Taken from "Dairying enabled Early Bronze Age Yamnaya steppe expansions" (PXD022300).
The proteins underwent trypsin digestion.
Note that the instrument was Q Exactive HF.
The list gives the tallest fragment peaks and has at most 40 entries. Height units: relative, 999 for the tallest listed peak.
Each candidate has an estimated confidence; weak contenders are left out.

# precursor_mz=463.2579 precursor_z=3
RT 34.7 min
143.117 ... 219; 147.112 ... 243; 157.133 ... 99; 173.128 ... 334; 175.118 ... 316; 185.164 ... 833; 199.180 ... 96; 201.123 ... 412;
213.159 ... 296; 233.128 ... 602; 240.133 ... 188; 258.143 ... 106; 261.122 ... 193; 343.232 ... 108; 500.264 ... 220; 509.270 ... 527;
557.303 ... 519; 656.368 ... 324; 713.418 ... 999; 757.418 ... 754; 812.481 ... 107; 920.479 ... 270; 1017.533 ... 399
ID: LSGLPYTVTTHAK, firm, 99%
Molecular formula: C63H102N16O19; Calculated mass: 1386.7507 Da; Explained intensity: 62%; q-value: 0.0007; Neutral mass: 1386.752 Da; Order taken from the database: L1-S2, T9-A12
Ions assigned: 147.11 (y1+); 557.30 (y5+); 656.37 (y6+); 757.42 (y7+); 920.48 (y8+); 1017.53 (y9+); 509.27 (y9++); 201.12 (b2+); 258.14 (b3+); 500.26 (y9-H2O++); 240.13 (b3-H2O+); 173.13 (a2+); 233.13 (internal-PY-CO); 261.12 (internal-PY)